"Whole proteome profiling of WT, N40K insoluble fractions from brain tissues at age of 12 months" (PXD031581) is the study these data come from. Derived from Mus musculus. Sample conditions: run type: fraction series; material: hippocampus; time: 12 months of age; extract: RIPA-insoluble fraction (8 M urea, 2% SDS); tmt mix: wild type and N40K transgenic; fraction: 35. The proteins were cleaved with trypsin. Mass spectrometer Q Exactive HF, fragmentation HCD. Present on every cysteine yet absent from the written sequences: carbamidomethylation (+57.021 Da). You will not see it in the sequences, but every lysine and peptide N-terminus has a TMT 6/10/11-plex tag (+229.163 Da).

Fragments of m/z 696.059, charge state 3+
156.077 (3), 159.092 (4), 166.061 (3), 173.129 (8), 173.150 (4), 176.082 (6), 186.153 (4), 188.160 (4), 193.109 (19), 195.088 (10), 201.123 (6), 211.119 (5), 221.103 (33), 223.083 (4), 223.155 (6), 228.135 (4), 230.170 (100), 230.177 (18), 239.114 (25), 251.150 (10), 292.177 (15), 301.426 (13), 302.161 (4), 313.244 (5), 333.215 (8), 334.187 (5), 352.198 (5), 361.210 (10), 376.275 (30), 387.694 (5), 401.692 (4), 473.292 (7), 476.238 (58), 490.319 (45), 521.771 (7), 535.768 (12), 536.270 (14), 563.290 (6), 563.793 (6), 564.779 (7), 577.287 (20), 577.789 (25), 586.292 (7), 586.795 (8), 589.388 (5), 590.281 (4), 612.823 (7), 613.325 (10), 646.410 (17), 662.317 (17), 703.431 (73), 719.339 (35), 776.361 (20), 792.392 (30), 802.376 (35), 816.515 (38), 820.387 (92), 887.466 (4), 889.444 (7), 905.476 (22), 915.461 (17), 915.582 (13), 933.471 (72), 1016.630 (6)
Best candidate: MDWGTLHTVIGGVNK
Confidence: very strong
Modifications: only the fixed ones | Molecular formula: C88[13C]8H154N22[15N]2O25S | Monoisotopic mass: 2085.1447 Da | Bond coverage: 14 of 14 | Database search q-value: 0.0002 | Source protein: Gap junction beta-6 protein (Gjb6, P70689) | Position in protein: 1-15 | Taxon: Mus musculus | Neutral mass: 2085.155 Da
Fragment annotation:
159.092 → Imm-W
173.129 → TV-CO internal
201.123 → TV internal
211.119 → HT-CO internal
221.103 → HT-H2O internal
223.155 → LH-CO internal
228.135 → IGG internal
230.170 → whole tag
239.114 → HT internal
251.150 → LH internal
333.215 → a1
334.187 → TLH-H2O internal
352.198 → TLH internal
361.210 → b1
376.275 → y1
473.292 → y2-NH3
476.238 → b2
490.319 → y2
535.768 → b7++
536.270 → b7++ isotope
577.287 → b8-H2O++
577.789 → b8-H2O++ isotope
586.292 → b8++
586.795 → b8++ isotope
589.388 → y3
646.410 → y4
662.317 → b3
703.431 → y5
719.339 → b4
792.392 → a5
802.376 → b5-H2O
816.515 → y6
820.387 → b5
905.476 → a6
915.461 → b6-H2O
915.582 → y7
933.471 → b6
1016.630 → y8